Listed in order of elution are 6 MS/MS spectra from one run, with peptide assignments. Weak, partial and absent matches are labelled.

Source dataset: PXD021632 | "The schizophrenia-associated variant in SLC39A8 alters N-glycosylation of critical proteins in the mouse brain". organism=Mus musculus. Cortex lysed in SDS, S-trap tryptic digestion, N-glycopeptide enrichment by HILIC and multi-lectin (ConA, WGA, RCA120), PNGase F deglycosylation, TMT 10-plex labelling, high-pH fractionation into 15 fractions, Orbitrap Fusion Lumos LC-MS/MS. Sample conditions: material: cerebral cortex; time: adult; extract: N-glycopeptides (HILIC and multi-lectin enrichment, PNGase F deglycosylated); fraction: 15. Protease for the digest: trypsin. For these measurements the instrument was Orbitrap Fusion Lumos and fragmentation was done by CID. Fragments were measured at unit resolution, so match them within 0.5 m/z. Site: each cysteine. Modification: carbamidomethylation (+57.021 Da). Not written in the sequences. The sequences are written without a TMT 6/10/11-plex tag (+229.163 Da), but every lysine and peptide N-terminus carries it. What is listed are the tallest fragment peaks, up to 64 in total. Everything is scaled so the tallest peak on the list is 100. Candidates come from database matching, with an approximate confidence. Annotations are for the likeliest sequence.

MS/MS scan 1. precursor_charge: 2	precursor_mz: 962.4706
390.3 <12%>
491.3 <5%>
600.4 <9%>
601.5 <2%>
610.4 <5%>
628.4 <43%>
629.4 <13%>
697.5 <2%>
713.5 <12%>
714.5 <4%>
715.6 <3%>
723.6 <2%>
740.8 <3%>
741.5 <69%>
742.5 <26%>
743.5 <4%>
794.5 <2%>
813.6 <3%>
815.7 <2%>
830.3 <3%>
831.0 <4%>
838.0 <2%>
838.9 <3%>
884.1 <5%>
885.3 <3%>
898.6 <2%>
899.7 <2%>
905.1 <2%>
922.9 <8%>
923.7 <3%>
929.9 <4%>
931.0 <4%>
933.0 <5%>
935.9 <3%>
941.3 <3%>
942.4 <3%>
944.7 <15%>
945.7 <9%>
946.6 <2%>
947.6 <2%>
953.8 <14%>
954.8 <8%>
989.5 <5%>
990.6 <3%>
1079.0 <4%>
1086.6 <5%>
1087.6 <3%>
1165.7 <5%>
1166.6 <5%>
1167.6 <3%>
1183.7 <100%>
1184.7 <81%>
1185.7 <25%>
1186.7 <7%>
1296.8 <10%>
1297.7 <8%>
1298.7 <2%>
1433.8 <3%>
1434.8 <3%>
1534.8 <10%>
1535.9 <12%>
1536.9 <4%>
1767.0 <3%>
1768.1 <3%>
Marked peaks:
mz,ion
390.3,y4
989.5,y9
1086.6,y10 +P
1183.7,y11 +P
1296.8,y12 +L
1433.8,y13 +H
491.3,b3 +SSS
628.4,b4 +H
741.5,b5 +L
1534.8,b12
1165.7,y11-H2O
610.4,b4-H2O
723.6,b5-H2O
600.4,a4
713.5,a5
953.8,precursor-H2O^2+
629.4,b4 isotope
742.5,b5 isotope
990.6,y9 isotope
1087.6,y10 isotope
1184.7,y11 isotope
1297.7,y12 isotope
1434.8,y13 isotope
1535.9,b12 isotope
Top hit: SSSHLPPSSYFN[+0.9840]ASGR (good)
Error: -3.1 ppm | Neutral mass: 1922.927 Da

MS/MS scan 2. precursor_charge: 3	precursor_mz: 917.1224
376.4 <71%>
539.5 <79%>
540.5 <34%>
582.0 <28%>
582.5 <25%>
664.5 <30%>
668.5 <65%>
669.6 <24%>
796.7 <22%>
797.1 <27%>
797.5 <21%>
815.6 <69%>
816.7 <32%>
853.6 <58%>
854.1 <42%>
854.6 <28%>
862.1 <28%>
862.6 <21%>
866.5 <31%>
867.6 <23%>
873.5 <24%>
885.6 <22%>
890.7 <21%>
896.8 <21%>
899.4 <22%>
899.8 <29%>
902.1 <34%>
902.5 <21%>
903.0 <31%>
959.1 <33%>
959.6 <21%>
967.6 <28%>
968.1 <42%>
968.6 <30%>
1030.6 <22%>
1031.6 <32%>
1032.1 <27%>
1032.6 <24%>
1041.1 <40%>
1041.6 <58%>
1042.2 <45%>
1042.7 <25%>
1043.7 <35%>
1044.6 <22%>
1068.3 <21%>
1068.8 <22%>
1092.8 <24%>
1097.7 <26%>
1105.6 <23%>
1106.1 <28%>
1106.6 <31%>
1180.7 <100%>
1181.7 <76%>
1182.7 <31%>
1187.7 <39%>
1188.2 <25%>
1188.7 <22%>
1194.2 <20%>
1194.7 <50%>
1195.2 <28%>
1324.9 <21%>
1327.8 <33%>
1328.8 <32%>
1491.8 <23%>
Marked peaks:
mz,ion
376.4,y1 +K
539.5,y2 +Y
668.5,y3 +E
815.6,y4 +F
1043.7,y6 +DL
866.5,b5
1491.8,b10
854.1,b12^2+ +NT
968.1,b14^2+ +DL
1041.6,b15^2+ +F
1106.1,b16^2+ +E
1187.7,b17^2+ +Y
1194.2,y17-H2O^2+
902.5,b13-H2O^2+
959.1,b14-H2O^2+
540.5,y2 isotope
669.6,y3 isotope
816.7,y4 isotope
1044.6,y6 isotope
Top hit: N[+0.9840]CTFIN[+0.9840]TVFYNTDLFEYK (tentative); or N[+0.9840]CTFINTVFYN[+0.9840]TDLFEYK (speculative); or N[+0.9840]CTFINTVFYNTDLFEYK isolated at M+1 (speculative)
Protein match: Synaptic vesicle glycoprotein 2A (Sv2a, Q9JIS5) | Protein positions: 548-565 | Neutral mass: 2748.345 Da

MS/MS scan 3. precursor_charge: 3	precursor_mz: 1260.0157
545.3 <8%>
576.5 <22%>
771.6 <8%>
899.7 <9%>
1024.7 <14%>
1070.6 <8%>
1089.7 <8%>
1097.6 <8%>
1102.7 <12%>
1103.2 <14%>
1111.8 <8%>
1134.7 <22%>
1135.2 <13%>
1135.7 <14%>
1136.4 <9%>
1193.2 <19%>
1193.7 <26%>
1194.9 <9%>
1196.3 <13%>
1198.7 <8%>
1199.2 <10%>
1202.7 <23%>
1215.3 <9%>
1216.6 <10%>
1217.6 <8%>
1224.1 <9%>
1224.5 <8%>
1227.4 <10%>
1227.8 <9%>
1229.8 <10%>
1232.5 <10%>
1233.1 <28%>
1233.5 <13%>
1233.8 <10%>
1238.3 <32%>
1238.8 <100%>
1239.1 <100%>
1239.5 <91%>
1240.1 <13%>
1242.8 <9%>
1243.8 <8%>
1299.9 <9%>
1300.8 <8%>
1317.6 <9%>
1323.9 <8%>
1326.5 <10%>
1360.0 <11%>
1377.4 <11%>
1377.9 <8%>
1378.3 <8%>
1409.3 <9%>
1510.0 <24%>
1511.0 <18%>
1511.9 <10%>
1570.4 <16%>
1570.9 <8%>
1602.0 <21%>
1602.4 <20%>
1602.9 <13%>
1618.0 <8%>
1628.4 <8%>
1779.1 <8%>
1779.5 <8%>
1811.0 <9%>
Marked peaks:
mz,ion
576.5,y3 +SLK
1024.7,y7
1299.9,y9 +FQ
1510.0,y11 +PI
1196.3,y19^2+
545.3,b2 +WE
771.6,b4 +LL
899.7,b5 +Q
1070.6,b16^2+
1135.2,b17^2+ +E
1377.9,b21^2+
1602.0,b25^2+
1134.7,y8-H2O
1300.8,y9 isotope
1511.0,y11 isotope
Top hit: WELLQQM[+15.9949]NVGTRPIN[+0.9840]LEPIFQGYIDSLK (fair); or WELLQQM[+15.9949]N[+0.9840]VGTRPINLEPIFQGYIDSLK (speculative)
Too few site-determining ions to place the modification firmly.
Neutral mass: 3777.025 Da

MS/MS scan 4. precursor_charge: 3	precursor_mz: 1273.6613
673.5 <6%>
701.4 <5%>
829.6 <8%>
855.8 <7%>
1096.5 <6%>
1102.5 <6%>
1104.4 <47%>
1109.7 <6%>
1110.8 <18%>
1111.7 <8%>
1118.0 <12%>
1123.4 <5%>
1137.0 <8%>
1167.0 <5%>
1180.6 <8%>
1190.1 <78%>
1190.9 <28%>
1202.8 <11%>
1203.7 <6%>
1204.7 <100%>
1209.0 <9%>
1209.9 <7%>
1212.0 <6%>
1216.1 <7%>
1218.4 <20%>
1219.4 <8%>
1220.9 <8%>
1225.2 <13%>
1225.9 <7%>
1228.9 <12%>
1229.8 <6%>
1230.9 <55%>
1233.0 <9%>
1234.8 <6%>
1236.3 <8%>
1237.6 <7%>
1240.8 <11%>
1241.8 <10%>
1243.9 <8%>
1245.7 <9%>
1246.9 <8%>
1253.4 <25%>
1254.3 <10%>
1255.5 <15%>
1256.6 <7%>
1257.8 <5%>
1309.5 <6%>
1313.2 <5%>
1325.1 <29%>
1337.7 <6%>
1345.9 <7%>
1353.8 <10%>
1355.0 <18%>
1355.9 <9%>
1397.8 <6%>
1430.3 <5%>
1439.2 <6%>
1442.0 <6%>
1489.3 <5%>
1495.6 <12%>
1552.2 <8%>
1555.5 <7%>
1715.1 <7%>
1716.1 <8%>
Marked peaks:
mz,ion
1240.8,y22^2+
1345.9,y24^2+ +PL
1104.4,b19^2+
1233.0,b22^2+ +GSN
1337.7,y10-NH3
Top hit: SGRLQTQEPLPAGSEQLANGSNPTAAEDKHTR (speculative); or LLTSHGMSIQALLN[+0.9840]ATEFN[+0.9840]YLCPAIINQIDAR (speculative); or LLTSHGMSIQ[+0.9840]ALLNATEFNYLCPAIINQIDAR isolated at M+1 (speculative); or LLTSHGMSIQ[+0.9840]ALLN[+0.9840]ATEFNYLCPAIINQIDAR (speculative)
Neutral mass: 3817.962 Da

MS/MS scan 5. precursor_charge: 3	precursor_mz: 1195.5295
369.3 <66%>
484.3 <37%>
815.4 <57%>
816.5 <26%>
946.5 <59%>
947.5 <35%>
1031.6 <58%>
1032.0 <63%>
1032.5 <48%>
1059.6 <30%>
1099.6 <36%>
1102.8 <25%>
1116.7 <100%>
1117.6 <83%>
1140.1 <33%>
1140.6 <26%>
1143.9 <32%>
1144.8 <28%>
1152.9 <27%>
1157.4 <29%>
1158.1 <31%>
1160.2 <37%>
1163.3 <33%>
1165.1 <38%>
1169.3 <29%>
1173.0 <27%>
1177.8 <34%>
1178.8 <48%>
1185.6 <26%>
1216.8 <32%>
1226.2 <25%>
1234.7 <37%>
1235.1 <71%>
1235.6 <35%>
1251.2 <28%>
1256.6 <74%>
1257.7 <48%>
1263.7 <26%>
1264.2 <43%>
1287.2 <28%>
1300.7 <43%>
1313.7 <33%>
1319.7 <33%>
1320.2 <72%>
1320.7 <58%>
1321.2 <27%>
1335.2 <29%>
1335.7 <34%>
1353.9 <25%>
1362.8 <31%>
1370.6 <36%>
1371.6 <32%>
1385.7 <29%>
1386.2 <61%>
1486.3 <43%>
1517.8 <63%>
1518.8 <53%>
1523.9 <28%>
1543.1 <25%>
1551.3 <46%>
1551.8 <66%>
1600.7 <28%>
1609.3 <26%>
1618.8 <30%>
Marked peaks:
mz,ion
369.3,y3 +PPR
484.3,y4 +D
815.4,y7 +SMI
946.5,y8 +M
1059.6,y9 +L
1116.7,y10 +G
1362.8,y12 +FV
1165.1,y20^2+
1157.4,b8
1256.6,b9 +V
1370.6,b10 +N
1517.8,b11 +F
1618.8,b12 +T
1032.0,b16^2+
1185.6,b18^2+ +CF
1235.1,b19^2+ +V
1263.7,b20^2+ +G
1320.2,b21^2+ +L
1385.7,b22^2+ +M
1551.3,b25^2+ +SMI
1140.6,b8-NH3
1600.7,b12-H2O
1226.2,b19-H2O^2+
816.5,y7 isotope
947.5,y8 isotope
1117.6,y10 isotope
1257.7,b9 isotope
1371.6,b10 isotope
1518.8,b11 isotope
Top hit: GFAFDCDDVNFTTDN[+0.9840]LCFVGLMSMIDPPR (tentative); or GFAFDCDDVN[+0.9840]FTTDNLCFVGLMSMIDPPR (speculative)
Too few site-determining ions to place the modification firmly.
Neutral mass: 3583.567 Da

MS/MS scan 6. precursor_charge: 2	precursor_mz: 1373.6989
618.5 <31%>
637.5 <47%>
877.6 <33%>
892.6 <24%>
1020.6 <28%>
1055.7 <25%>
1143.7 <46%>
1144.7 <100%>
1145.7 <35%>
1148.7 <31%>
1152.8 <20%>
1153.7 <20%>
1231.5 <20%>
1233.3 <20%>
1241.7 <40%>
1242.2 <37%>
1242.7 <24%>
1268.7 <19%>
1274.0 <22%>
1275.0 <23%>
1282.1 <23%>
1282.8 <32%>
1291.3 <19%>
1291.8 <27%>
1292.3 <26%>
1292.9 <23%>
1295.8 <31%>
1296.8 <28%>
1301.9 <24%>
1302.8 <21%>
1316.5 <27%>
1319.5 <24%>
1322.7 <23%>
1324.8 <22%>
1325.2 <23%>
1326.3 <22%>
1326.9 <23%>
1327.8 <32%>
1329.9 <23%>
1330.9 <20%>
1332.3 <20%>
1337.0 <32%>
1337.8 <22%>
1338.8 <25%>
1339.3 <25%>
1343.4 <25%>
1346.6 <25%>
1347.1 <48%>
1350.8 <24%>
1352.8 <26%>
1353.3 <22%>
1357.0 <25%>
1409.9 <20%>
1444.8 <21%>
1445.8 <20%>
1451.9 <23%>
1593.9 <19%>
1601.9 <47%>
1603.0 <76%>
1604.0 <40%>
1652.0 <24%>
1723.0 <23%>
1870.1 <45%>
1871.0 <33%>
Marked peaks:
mz,ion
877.6,y8
1451.9,y13
892.6,b6
1020.6,b7 +Q
1148.7,b8 +Q
1295.8,b9 +F
1409.9,b10 +N
1652.0,b12 +NQ
1723.0,b13 +A
1870.1,b14 +F
1296.8,b9 isotope
1871.0,b14 isotope
Top hit: MAAEFIQQFNNQAFSVGQQLVF (fair)
Neutral mass: 2745.383 Da